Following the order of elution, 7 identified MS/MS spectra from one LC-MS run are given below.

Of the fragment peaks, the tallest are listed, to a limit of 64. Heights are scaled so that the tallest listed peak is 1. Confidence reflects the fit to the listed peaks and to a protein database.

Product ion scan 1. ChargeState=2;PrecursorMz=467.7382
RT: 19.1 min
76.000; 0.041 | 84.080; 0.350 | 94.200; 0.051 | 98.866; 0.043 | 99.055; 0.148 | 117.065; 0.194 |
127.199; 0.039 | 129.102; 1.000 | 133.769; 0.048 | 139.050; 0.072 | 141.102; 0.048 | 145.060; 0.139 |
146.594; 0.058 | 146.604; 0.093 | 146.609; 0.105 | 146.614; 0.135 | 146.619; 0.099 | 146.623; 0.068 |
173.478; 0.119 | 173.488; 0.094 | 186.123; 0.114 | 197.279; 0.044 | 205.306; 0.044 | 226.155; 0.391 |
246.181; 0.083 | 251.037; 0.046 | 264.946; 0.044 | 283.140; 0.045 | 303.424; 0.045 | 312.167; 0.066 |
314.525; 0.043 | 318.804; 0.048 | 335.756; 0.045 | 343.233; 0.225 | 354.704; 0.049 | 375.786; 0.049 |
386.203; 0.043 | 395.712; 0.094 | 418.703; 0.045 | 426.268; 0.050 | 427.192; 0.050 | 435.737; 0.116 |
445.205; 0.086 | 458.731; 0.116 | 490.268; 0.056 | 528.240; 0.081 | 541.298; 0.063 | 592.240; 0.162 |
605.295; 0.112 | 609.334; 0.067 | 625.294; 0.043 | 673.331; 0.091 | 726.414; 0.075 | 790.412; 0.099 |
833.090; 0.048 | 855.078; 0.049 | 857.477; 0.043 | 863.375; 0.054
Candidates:
* GSGKDM(ox)PKV [99%]
Formula: C38H67N11O14S
Share of listed intensity explained: 38%
Protein match: Lysine-specific demethylase 5C (KDM5C, P41229)
Residues: 1339-1347
Protein's organism: Homo sapiens
Order not shown by the fragments: G1-S2, G3-K4, K8-V9
Fragment ions:
- K-NH3 immonium, 84.080
- a2, 117.065
- b2, 145.060
- y2, 246.181
- b4-H2O, 312.167
- y3, 343.233
- y7++, 395.712
- y4-CH4SO, 426.268
- b5-H2O, 427.192
- parent-CH4SO++, 435.737
- b5, 445.205
- parent-H2O++, 458.731
- y4, 490.268
- b6-CH4SO, 528.240
- y5-CH4SO, 541.298
- b6, 592.240
- y5, 605.295
- b7-CH4SO, 625.294
- y7-CH4SO, 726.414
- y7, 790.412

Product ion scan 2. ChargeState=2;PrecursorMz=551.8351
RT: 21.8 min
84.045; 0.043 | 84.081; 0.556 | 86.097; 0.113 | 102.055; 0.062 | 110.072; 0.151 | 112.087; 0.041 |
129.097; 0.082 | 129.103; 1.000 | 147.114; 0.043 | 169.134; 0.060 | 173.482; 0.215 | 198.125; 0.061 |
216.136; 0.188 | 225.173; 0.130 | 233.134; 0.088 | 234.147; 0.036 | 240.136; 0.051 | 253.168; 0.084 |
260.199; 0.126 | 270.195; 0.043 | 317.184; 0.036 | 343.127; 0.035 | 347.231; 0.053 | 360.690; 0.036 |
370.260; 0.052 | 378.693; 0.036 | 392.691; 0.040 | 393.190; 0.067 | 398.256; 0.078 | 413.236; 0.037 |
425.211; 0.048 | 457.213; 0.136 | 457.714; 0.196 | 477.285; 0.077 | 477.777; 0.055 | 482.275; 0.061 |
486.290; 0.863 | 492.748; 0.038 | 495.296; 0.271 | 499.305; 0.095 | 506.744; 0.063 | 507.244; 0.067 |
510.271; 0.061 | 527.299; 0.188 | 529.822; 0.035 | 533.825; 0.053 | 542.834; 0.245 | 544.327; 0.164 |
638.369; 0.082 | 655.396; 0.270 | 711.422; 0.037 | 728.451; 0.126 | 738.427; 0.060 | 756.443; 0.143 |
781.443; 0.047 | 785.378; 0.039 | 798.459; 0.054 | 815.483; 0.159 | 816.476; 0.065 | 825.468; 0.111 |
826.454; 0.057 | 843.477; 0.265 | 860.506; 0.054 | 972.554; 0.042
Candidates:
* RLQEKTSKL [99%]
Formula: C47H87N15O15
Share of listed intensity explained: 52%
Protein match: Cytoskeleton-associated protein 2 (CKAP2, Q8WWK9)
Residues: 630-638
Protein's organism: Homo sapiens
Order not shown by the fragments: R1-L2
Fragment ions:
- E-H2O immonium, 84.045
- K-NH3 immonium, 84.081
- L/I immonium, 86.097
- E immonium, 102.055
- R-NH3 immonium, 112.087
- b2-NH3, 253.168
- y2, 260.199
- b2, 270.195
- internal-KTS, 317.184
- y3, 347.231
- a3, 370.260
- b3, 398.256
- b7-H2O++, 413.236
- b8-H2O++, 477.285
- b8-NH3++, 477.777
- b8++, 486.290
- a4, 499.305
- b4-NH3, 510.271
- b4, 527.299
- parent-H2O++, 542.834
- b5-NH3, 638.369
- b5, 655.396
- a6, 728.451
- b6-H2O, 738.427
- b6, 756.443
- a7, 815.483
- b7-H2O, 825.468
- b7-NH3, 826.454
- b7, 843.477

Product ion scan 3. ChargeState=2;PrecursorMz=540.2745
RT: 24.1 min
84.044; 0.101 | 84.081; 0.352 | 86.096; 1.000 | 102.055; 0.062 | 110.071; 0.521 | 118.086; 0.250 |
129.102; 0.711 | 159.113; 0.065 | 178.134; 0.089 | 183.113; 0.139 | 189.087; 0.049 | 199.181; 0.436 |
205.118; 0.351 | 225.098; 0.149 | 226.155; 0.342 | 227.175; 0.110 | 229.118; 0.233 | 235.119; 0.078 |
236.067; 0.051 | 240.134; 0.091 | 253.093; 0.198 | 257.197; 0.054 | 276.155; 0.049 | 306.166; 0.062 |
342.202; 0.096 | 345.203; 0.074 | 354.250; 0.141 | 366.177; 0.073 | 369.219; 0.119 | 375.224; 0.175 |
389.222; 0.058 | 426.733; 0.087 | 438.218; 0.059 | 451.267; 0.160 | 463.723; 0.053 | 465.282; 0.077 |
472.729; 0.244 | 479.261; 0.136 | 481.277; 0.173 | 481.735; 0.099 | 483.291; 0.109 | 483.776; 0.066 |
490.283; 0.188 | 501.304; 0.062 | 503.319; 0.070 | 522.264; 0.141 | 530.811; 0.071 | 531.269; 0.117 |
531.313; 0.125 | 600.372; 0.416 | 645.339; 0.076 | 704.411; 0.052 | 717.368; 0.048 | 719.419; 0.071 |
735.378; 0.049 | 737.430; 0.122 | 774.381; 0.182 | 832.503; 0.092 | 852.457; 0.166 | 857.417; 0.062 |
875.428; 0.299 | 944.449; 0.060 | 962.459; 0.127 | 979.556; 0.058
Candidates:
* KIM(ox)QQETSV [99%]
Formula: C44H78N12O17S
Share of listed intensity explained: 35%
Protein match: FMR1-interacting protein NUFIP2 (NUFIP2, Q7Z417)
Residues: 243-251
Protein's organism: Homo sapiens
Order not shown by the fragments: K1-M3
Fragment ions:
- E-H2O immonium, 84.044
- K-NH3 immonium, 84.081
- L/I immonium, 86.096
- E immonium, 102.055
- y1, 118.086
- y2, 205.118
- y3, 306.166
- b3, 389.222
- b7++, 438.218
- b8-H2O++, 472.729
- b8++, 481.735
- parent-H2O++, 531.269
- b5, 645.339
- b6, 774.381
- b7-H2O, 857.417
- b7, 875.428
- b8-H2O, 944.449
- b8, 962.459
Probably mixed in: LLDHPKKEV, 2+, precursor 539.82. Ions: b2 227.175, b3 342.202, y3 375.224, b4 479.261, y4 503.319, y5 600.372, b6 704.411, y6 737.430, b7 832.503, y7 852.457

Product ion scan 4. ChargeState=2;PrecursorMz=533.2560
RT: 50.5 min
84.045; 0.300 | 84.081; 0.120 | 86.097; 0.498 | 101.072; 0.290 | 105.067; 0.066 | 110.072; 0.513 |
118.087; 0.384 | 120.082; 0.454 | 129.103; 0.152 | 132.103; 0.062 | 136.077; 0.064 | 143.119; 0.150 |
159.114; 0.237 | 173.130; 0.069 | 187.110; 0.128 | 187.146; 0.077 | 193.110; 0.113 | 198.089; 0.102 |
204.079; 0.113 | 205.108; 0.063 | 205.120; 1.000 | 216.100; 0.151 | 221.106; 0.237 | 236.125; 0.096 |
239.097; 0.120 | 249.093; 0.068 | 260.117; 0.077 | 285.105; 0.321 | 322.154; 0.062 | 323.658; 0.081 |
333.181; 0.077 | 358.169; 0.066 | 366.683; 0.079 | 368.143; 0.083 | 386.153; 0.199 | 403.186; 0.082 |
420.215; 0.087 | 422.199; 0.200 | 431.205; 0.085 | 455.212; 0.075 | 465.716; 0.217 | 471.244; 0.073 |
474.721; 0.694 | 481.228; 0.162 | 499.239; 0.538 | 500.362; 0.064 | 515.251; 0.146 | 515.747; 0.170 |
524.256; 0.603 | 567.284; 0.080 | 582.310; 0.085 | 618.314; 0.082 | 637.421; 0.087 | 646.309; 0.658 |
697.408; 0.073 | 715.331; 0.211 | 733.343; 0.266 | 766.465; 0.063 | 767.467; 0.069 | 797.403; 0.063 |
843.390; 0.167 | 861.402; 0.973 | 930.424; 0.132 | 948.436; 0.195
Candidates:
* HM(ox)TIFSQSV [99%]
Formula: C46H72N12O15S
Share of listed intensity explained: 82%
Protein match: THO complex subunit 6 (THOC6, Q86W42)
Residues: 24-32
Protein's organism: Homo sapiens
Order not shown by the fragments: H1-M2
Fragment ions:
- Q-NH3 immonium, 84.045
- L/I immonium, 86.097
- Q immonium, 101.072
- H immonium, 110.072
- y1, 118.087
- F immonium, 120.082
- y2-H2O, 187.110
- internal-SQ-H2O, 198.089
- y2, 205.120
- internal-SQ, 216.100
- b2-CH4SO, 221.106
- internal-M(ox)T, 249.093
- b2, 285.105
- b3-CH4SO, 322.154
- b5++, 323.658
- y3, 333.181
- b6-H2O++, 358.169
- b3-H2O, 368.143
- b3, 386.153
- y4-NH3, 403.186
- y4, 420.215
- b7-H2O++, 422.199
- b7++, 431.205
- b8-H2O++, 465.716
- a4, 471.244
- b8++, 474.721
- b4-H2O, 481.228
- b4, 499.239
- parent-H2O++, 524.256
- y5, 567.284
- b5-CH4SO, 582.310
- a5, 618.314
- b5, 646.309
- b6-H2O, 715.331
- b6, 733.343
- b7-CH4SO, 797.403
- b7-H2O, 843.390
- b7, 861.402
- b8-H2O, 930.424
- b8, 948.436

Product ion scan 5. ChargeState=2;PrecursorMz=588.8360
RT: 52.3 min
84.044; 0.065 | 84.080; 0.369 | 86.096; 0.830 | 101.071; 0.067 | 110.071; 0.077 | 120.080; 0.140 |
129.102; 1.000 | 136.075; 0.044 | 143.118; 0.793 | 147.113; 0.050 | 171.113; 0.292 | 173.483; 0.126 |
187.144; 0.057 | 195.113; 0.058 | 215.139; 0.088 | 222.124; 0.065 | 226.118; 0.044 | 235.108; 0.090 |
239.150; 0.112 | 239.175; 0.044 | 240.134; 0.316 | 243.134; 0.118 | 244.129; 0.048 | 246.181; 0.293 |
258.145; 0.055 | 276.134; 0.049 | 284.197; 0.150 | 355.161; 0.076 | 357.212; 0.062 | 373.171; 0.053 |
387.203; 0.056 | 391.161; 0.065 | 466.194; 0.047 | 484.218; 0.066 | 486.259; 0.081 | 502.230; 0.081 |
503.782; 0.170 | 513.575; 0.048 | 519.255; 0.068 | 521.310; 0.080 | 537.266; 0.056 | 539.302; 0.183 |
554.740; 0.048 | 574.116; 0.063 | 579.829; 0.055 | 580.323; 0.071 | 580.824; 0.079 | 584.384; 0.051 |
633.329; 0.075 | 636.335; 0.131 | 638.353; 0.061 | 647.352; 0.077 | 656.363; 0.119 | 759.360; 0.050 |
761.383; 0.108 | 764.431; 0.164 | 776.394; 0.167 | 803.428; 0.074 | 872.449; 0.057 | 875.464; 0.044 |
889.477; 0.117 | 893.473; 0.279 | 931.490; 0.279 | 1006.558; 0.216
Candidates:
* GLLEKDFQKV [99%]
Formula: C54H89N13O16
Share of listed intensity explained: 65%
Protein match: Serine hydroxymethyltransferase, cytosolic (SHMT1, P34896)
Residues: 412-421
Protein's organism: Homo sapiens
Order not shown by the fragments: G1-L2, K9-V10
Fragment ions:
- E-H2O immonium, 84.044
- K-NH3 immonium, 84.080
- L/I immonium, 86.096
- Q immonium, 101.071
- F immonium, 120.080
- a2, 143.118
- b2, 171.113
- internal-LE-CO, 215.139
- internal-EK-H2O, 240.134
- internal-LE, 243.134
- internal-KD, 244.129
- y2, 246.181
- internal-EK, 258.145
- internal-FQ, 276.134
- b3, 284.197
- internal-EKD-H2O, 355.161
- y3-NH3, 357.212
- internal-EKD, 373.171
- internal-DFQ, 391.161
- internal-LEKD, 486.259
- y8++, 503.782
- internal-KDFQ, 519.255
- y4, 521.310
- parent-H2O++, 579.829
- parent-NH3++, 580.323
- parent-NH3++ isotope, 580.824
- y5, 636.335
- b6-H2O, 638.353
- b6, 656.363
- y6, 764.431
- b7, 803.428
- y7-H2O, 875.464
- y7, 893.473
- b8, 931.490
- y8, 1006.558

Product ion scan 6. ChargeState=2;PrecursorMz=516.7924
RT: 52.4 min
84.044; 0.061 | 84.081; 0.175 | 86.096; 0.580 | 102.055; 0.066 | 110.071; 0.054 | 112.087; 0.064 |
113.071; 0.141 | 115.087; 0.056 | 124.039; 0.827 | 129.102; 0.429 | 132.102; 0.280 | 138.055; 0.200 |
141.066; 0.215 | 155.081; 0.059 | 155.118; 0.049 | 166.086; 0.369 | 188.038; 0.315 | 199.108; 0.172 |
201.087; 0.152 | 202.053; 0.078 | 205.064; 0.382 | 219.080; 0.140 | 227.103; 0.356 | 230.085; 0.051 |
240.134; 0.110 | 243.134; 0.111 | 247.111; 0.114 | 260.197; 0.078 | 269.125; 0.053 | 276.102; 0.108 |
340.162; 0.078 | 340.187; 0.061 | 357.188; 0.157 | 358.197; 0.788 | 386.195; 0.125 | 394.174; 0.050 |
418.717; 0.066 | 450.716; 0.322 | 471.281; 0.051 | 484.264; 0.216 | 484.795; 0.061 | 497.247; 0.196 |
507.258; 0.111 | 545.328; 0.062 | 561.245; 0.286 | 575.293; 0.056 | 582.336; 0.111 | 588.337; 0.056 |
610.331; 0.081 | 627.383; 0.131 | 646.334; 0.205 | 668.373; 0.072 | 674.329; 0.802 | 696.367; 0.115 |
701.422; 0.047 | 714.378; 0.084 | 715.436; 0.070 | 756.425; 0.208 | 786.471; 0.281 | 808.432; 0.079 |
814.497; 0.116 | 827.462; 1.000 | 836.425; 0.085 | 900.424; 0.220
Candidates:
* VM(ox)AGLGVEKL [90%]
Formula: C45H81N11O14S
Share of listed intensity explained: 15%
Protein match: Stalled ribosome sensor GCN1 (GCN1, Q92616)
Residues: 1723-1732
Protein's organism: Homo sapiens
Order not shown by the fragments: V1-M2, G4-L5, G6-E8
Fragment ions:
- E-H2O immonium, 84.044
- K-NH3 immonium, 84.081
- L/I immonium, 86.096
- E immonium, 102.055
- y1, 132.102
- b2, 247.111
- y2, 260.197
- y4-NH3, 471.281
- parent-CH4SO++, 484.795
- y5, 545.328
- y7, 715.436
- y8, 786.471
Probably mixed in: GM(ox)AERIPEL, 2+, precursor 516.26. Ions: b2 205.064, b3 276.102, y3 358.197, b5 561.245, y5 627.383, b6 674.329, y6 756.425, y7 827.462, b8 900.424

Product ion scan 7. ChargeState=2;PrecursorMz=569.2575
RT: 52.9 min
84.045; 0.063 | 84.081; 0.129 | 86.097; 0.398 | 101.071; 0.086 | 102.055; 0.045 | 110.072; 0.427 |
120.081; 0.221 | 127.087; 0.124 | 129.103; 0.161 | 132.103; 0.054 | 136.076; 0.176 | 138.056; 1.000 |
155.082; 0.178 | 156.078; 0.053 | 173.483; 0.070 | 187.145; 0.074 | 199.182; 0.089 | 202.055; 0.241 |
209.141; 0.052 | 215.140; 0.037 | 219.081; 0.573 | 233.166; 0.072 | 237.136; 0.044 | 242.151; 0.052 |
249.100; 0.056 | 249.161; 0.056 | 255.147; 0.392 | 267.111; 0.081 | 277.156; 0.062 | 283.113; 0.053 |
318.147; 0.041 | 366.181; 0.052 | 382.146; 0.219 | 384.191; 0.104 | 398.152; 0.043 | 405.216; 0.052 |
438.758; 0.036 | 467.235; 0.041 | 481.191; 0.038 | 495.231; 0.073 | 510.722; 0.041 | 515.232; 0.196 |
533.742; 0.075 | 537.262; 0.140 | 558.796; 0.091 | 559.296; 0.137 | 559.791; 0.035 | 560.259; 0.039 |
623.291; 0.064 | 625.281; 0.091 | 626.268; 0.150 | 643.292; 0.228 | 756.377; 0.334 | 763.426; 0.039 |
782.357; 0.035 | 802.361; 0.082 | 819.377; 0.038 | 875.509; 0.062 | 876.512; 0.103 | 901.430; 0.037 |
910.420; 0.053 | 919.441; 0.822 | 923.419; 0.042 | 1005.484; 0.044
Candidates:
* AM(ox)YLQMEHV [99%]
Formula: C49H76N12O15S2
Share of listed intensity explained: 63%
Protein match: B-cell lymphoma 6 protein (BCL6, P41182)
Residues: 109-117
Protein's organism: Homo sapiens
Order not shown by the fragments: none
Fragment ions:
- E-H2O immonium, 84.045
- L/I immonium, 86.097
- Q immonium, 101.071
- E immonium, 102.055
- H immonium, 110.072
- Y immonium, 136.076
- b2-CH4SO, 155.082
- b2, 219.081
- y2-H2O, 237.136
- internal-LQ, 242.151
- internal-EH-H2O, 249.100
- internal-YL-CO, 249.161
- y2, 255.147
- internal-EH, 267.111
- internal-YL, 277.156
- b3-CH4SO, 318.147
- y3-H2O, 366.181
- b3, 382.146
- y3, 384.191
- internal-MEH, 398.152
- internal-YLQ, 405.216
- a4, 467.235
- b4, 495.231
- b8++, 510.722
- y4, 515.232
- y8++, 533.742
- parent-CH4SO++, 537.262
- parent-H2O++, 560.259
- b5, 623.291
- y5-H2O, 625.281
- y5-NH3, 626.268
- y5, 643.292
- y6, 756.377
- b7-CH4SO, 819.377
- y7-H2O, 901.430
- y7, 919.441

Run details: organism=Homo sapiens. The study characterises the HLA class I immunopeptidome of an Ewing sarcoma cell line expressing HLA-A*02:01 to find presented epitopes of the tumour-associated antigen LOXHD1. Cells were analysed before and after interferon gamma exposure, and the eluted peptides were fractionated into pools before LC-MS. No protease was added before measurement. Fragment spectra were generated by HCD and measured on Orbitrap Fusion.